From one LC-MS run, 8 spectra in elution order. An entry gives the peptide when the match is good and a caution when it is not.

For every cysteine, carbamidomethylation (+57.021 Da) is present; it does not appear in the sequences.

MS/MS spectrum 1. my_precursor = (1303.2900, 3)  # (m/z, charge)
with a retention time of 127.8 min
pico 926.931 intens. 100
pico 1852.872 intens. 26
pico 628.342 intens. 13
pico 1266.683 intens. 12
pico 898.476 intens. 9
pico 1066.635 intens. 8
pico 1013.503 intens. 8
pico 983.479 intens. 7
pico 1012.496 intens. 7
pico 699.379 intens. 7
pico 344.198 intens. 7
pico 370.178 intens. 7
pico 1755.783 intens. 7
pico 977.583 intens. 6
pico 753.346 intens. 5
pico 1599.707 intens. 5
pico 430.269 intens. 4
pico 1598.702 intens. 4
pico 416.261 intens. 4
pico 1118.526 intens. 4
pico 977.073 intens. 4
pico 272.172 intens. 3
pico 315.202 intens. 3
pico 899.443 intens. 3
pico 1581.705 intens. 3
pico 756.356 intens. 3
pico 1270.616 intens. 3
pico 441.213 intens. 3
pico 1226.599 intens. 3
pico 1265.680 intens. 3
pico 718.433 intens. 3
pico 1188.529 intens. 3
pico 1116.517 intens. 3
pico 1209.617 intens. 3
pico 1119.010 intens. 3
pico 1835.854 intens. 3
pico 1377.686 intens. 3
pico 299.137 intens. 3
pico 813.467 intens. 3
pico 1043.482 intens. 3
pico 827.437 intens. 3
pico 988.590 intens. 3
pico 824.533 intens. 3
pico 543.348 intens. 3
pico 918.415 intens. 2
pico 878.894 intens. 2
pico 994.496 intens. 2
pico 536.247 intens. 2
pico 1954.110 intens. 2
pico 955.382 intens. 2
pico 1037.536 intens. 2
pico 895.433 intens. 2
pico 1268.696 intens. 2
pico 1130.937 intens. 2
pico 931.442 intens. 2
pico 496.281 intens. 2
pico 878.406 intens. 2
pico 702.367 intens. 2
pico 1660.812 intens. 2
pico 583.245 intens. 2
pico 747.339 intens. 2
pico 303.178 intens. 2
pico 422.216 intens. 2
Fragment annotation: y17++ (926.93), y17+ (1852.87), y5+ (628.34), y8+ (898.48), y9+ (1013.50), y18++ (983.48), b10+ (1012.50), y6+ (699.38), int(PFV) (344.20), y16+ (1755.78), b8-H2O+ (753.35), b15+ (1599.71), y3+ (416.26), b15-H2O+ (1581.71), y11+ (1270.62), b12+ (1226.60), y7+ (827.44), y17-NH3++ (918.42), b10-H2O+ (994.50), y16++ (878.41), y2+ (303.18)
Sequences that fit:
1. VEEADGGLQIN(+0.98)VDEEPFVLPPAGEMEQDAQAPDLQR 0.55
2. VEEADGGLQINVDEEPFVLPPAGEMEQDAQAPDLQR via the M+1 peak 0.35
A deamidated peptide is hard to tell from a heavier isotope of the unmodified one.

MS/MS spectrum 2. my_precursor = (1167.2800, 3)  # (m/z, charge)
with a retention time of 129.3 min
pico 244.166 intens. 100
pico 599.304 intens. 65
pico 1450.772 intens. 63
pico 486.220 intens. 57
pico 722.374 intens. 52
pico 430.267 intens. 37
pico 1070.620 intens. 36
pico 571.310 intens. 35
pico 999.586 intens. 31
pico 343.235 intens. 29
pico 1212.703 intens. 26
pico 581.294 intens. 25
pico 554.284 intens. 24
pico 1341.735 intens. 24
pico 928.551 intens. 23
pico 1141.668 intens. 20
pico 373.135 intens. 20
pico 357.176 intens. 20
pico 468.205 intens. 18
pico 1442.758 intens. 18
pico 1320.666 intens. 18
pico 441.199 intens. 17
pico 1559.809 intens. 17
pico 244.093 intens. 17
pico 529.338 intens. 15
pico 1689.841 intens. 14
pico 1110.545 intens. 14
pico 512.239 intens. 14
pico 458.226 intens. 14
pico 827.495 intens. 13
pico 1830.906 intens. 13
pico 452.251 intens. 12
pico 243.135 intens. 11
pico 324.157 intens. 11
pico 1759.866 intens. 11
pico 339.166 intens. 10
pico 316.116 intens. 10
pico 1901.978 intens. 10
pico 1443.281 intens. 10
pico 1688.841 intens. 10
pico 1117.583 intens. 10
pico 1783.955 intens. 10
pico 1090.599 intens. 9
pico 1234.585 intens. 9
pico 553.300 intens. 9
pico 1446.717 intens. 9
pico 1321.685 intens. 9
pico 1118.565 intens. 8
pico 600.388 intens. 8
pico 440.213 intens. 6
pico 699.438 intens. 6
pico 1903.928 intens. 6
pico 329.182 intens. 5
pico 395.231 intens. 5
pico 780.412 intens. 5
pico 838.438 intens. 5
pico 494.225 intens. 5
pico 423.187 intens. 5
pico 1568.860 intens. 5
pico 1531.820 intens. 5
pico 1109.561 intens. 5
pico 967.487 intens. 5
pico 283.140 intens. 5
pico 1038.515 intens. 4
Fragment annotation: y2+ (244.17), b6+ (599.30), y29++ (1450.77), b5+ (486.22), y4+ (430.27), y11+ (1070.62), a6+ (571.31), y10+ (999.59), y3+ (343.24), y13+ (1212.70), b6-H2O+ (581.29), y14+ (1341.74), y9+ (928.55), y12+ (1141.67), b4+ (373.14), int(NLE) (357.18), b5-H2O+ (468.21), b13+ (1320.67), b3+ (244.09), y5+ (529.34), b11+ (1110.55), int(PPEST) (512.24), a5+ (458.23), y8+ (827.50), int(EL) (243.14), int(PPE) (324.16), int(NLE-H2O) (339.17), int(GEE) (316.12), y18+ (1783.96), y7+ (699.44), int(LSQ) (329.18), y16+ (1568.86), int(PAN) (283.14)
Sequences that fit:
1. GGEELLPPESTPIPANLSQNLEAAAATQVAVSVPK via the M+1 peak 0.75
2. GGEELLPPESTPIPAN(+0.98)LSQNLEAAAATQVAVSVPK 0.10
A deamidated peptide is hard to tell from a heavier isotope of the unmodified one.

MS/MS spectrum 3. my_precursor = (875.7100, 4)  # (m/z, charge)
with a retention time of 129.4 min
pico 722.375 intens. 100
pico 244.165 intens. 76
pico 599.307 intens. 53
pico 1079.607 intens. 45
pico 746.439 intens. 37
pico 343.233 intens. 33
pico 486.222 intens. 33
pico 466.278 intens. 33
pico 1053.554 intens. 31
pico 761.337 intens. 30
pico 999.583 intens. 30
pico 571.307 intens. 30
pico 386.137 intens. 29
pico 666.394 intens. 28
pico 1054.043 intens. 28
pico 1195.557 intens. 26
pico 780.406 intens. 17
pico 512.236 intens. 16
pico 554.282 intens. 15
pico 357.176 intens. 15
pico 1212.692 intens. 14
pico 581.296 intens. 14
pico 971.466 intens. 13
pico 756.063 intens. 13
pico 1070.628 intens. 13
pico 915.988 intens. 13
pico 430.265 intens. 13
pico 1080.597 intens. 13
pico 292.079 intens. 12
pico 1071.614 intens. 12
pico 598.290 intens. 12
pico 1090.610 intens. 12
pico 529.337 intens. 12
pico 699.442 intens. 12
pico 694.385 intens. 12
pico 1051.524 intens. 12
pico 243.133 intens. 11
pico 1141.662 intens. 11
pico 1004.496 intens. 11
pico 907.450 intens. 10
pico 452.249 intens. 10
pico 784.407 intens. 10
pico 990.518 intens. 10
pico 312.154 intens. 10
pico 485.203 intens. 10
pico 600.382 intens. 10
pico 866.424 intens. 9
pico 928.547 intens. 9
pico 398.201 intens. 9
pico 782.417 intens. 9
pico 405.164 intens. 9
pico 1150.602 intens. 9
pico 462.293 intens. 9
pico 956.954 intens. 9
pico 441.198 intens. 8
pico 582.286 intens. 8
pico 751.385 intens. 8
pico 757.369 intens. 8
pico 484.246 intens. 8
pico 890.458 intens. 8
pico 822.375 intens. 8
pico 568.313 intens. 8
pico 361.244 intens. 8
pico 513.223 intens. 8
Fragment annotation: y2+ (244.17), b6+ (599.31), y3+ (343.23), b5+ (486.22), y10+ (999.58), a6+ (571.31), int(PPEST) (512.24), int(QN(+0.98)L) (357.18), y13+ (1212.69), b6-H2O+ (581.30), y11+ (1070.63), y4+ (430.27), y5+ (529.34), y7+ (699.44), y12+ (1141.66), y6+ (600.38), y9+ (928.55)
Sequences that fit:
1. GGEELLPPESTPIPANLSQN(+0.98)LEAAAATQVAVSVPK 0.30
2. GGEELLPPESTPIPAN(+0.98)LSQNLEAAAATQVAVSVPK 0.30
3. GGEELLPPESTPIPANLSQ(+0.98)NLEAAAATQVAVSVPK 0.15
4. GGEELLPPESTPIPANLSQNLEAAAATQVAVSVPK via the M+1 peak 0.10

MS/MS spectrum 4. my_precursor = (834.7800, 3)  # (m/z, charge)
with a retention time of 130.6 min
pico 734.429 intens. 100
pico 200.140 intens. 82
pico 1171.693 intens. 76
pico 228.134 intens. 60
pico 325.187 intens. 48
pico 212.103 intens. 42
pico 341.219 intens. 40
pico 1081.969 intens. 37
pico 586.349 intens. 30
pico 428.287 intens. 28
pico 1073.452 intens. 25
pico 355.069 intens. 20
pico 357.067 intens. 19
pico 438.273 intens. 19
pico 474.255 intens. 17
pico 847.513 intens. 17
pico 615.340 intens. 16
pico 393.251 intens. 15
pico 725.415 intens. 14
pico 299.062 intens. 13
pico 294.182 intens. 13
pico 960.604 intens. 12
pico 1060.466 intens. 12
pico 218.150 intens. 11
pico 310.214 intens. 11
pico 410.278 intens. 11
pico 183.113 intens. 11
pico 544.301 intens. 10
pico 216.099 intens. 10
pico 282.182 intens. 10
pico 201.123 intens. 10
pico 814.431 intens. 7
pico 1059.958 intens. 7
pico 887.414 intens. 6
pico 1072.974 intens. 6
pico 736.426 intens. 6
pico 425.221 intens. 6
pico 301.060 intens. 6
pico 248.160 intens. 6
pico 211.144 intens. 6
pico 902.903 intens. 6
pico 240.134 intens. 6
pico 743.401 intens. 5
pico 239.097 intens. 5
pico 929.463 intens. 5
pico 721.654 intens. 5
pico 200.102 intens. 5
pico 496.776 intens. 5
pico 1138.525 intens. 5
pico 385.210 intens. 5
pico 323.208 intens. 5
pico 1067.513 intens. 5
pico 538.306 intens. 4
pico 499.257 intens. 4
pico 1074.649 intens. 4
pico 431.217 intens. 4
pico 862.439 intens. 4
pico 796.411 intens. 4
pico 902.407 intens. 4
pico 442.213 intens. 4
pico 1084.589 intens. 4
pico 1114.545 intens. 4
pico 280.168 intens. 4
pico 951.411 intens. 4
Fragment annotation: y6+ (734.43), y10+ (1171.69), int(QVP) (325.19), int(NLI) (341.22), y10++ (586.35), int(PNLI) (438.27), y7+ (847.51), b6+ (615.34), y2+ (294.18), y8+ (960.60), int(IPV) (310.21), b2-H2O+ (183.11), b5+ (544.30), b2+ (201.12), b8+ (814.43), y3+ (425.22), b7+ (743.40), b9+ (929.46), y4+ (538.31), y9+ (1074.65), b4+ (431.22), b8-H2O+ (796.41)
Sequences that fit:
1. VTTELAQADSSQVPNLIPVLMFK via the M+1 peak 0.70
2. VTTELAQADSSQ(+0.98)VPNLIPVLMFK 0.15
A deamidated peptide is hard to tell from a heavier isotope of the unmodified one.

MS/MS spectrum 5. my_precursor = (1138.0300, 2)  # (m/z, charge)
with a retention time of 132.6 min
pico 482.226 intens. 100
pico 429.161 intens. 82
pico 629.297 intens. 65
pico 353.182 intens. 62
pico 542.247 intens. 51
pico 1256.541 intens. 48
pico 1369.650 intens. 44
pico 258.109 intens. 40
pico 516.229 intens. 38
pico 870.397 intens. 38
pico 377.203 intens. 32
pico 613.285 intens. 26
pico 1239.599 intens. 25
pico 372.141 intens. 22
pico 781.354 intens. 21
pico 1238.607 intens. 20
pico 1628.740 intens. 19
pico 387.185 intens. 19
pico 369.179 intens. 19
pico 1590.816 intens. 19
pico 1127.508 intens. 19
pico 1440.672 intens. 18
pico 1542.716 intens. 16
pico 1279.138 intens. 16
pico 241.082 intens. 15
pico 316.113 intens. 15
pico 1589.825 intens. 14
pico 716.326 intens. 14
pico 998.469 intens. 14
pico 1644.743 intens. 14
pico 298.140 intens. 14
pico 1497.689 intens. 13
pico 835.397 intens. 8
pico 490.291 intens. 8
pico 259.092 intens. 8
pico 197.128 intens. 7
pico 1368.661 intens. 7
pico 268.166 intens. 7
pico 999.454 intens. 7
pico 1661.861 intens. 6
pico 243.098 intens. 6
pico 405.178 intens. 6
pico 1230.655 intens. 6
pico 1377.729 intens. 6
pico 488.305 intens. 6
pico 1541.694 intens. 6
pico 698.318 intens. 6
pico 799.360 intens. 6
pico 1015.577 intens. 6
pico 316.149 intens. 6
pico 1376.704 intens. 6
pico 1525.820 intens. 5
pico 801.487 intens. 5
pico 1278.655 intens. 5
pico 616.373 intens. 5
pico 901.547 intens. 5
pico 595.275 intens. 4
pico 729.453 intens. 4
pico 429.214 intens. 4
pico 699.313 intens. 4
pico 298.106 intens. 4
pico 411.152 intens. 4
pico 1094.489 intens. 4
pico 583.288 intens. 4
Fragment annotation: b4-NH3+ (482.23), b5-NH3+ (629.30), b3-NH3+ (353.18), y10+ (1256.54), y11+ (1369.65), y3+ (377.20), y14+ (1628.74), y9+ (1127.51), y12+ (1440.67), b6-NH3+ (716.33), y8+ (998.47), y7+ (835.40), y4+ (490.29), int(QEF) (405.18), y13+ (1541.69)
Sequences that fit:
1. QLQEFSTAIEEYNCALTEK via the M+1 peak 0.50
2. Q(+0.98)LQEFSTAIEEYNCALTEK 0.40
A deamidated peptide is hard to tell from a heavier isotope of the unmodified one.

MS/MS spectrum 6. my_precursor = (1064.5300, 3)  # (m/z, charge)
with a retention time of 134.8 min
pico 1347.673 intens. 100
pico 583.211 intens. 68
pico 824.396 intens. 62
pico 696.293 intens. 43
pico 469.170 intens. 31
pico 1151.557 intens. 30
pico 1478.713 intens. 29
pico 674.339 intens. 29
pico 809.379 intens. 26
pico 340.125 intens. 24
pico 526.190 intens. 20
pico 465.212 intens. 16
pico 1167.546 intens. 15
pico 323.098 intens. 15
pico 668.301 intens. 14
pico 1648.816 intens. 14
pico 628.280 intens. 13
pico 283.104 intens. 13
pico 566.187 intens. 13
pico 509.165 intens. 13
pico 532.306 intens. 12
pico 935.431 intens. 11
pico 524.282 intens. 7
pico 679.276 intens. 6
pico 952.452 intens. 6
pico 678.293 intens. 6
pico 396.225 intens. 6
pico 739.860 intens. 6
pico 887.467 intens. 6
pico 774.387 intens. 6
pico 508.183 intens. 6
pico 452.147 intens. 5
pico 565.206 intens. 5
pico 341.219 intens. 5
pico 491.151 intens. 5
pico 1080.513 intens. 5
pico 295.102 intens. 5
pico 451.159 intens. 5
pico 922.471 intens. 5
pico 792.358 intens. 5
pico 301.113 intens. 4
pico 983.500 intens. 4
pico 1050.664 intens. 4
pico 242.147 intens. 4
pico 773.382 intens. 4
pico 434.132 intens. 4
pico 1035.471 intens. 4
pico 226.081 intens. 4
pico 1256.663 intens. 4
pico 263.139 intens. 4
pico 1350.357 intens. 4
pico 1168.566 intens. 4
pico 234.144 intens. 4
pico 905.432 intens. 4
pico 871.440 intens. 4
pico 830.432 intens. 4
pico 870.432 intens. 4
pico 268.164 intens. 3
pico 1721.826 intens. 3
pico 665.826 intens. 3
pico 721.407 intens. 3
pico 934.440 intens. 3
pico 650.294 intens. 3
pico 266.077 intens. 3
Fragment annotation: y12+ (1347.67), b7-H2O+ (583.21), y7+ (824.40), b8-H2O+ (696.29), b5-H2O+ (469.17), y10+ (1151.56), y13+ (1478.71), y12++ (674.34), b9-H2O+ (809.38), b4-H2O+ (340.13), b6-H2O+ (526.19), y4+ (465.21), b12-H2O+ (1167.55), y15+ (1648.82), y5+ (628.28), b3-H2O+ (283.10), y8-NH3+ (935.43), int(PVAQQ) (524.28), y8+ (952.45), int(PVYCAS) (678.29), int(PVAQ) (396.23), y13++ (739.86), int(IIN) (341.22), y9+ (1080.51), b3+ (301.11), y29+++ (983.50), int(LAG) (242.15), b2-H2O+ (226.08), int(VY) (263.14), y2+ (234.14), int(PVA) (268.16), y12-NH3++ (665.83), y8-H2O+ (934.44)
Sequences that fit:
1. Q(+0.98)NGGEGGIIINMSSLAGLMPVAQQPVYCASK 0.85
2. anything else 0.15

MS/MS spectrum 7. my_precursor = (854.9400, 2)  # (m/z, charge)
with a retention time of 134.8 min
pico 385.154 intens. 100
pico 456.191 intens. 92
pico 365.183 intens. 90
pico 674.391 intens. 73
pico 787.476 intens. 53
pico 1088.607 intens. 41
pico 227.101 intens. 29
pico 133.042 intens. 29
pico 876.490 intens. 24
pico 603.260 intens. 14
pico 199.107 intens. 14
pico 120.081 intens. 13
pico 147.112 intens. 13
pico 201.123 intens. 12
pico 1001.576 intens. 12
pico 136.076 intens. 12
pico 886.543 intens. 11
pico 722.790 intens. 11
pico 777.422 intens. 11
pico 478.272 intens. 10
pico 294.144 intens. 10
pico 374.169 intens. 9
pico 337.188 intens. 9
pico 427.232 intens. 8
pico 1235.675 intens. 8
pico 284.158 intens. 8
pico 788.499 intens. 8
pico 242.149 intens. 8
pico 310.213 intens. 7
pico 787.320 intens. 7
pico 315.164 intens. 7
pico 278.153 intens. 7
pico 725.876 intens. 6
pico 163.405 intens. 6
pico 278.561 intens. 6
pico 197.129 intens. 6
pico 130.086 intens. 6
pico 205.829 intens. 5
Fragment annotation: b3-NH3+ (385.15), b4-NH3+ (456.19), y3+ (365.18), y6+ (674.39), y7+ (787.48), y10+ (1088.61), imm C(cam) (133.04), b5-NH3+ (603.26), imm F (120.08), y1+ (147.11), int(LS) (201.12), y9+ (1001.58), y8+ (886.54), y4+ (478.27), y11+ (1235.68), b2+ (242.15), int(VLP) (310.21), y2+ (278.15), int(PV) (197.13), y1-NH3+ (130.09)
Sequences that fit:
1. QICAFSDVLPVLSMK via the M+1 peak 0.65
2. Q(+0.98)ICAFSDVLPVLSMK 0.25
A deamidated peptide is hard to tell from a heavier isotope of the unmodified one.

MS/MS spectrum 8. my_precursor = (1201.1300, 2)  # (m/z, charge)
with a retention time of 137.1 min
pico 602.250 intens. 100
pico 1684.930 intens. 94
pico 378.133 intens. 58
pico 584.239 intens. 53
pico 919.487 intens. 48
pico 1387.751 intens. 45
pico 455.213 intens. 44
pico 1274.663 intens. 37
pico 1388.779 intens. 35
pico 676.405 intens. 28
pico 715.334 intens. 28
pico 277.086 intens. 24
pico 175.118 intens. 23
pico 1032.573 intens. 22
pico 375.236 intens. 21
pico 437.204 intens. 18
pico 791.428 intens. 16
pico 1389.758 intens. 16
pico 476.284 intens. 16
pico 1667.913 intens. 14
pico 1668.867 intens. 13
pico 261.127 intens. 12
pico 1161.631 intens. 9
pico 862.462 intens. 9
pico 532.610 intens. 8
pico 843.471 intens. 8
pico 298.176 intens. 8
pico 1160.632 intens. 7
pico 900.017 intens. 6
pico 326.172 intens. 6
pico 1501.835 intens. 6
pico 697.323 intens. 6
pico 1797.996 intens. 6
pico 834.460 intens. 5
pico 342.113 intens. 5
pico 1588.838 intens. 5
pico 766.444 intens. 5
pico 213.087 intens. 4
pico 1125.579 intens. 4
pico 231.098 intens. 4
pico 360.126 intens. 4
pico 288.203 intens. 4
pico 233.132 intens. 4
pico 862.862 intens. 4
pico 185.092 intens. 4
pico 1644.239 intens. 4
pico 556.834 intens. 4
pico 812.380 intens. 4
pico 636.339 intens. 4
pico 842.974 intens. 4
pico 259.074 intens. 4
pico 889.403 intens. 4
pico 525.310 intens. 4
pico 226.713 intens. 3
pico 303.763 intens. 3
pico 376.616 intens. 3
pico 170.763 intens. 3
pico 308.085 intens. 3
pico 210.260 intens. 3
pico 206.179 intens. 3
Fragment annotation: y16+ (1684.93), y9+ (919.49), y13+ (1387.75), b4-H2O+ (455.21), y12+ (1274.66), y6+ (676.41), y1+ (175.12), y10+ (1032.57), y3+ (375.24), y7+ (791.43), y4+ (476.28), y16-NH3+ (1667.91), y11+ 13C (1161.63), y8+ (862.46), int(LPS) (298.18), y11+ (1160.63), b3-H2O+ (326.17), y17+ (1798.00), y16-NH3++ (834.46), int(TE-H2O) (213.09), int(TE) (231.10), y2+ (288.20), int(PS) (185.09), y16++ (842.97)
Sequences that fit:
1. Q(+0.98)LTEMLPSILNQLGADSLTSLR 0.95

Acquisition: Sample source (organism): Homo sapiens. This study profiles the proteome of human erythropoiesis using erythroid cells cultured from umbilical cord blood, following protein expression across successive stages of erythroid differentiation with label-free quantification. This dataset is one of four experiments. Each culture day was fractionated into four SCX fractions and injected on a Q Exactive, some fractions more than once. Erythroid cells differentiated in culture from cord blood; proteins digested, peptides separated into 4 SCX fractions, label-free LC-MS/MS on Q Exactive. Recorded for this sample: material: erythroid cells differentiated from umbilical cord blood; fraction: SCX fraction 4; method: label-free, Q Exactive. The digesting enzyme was trypsin. Fragmentation method: HCD.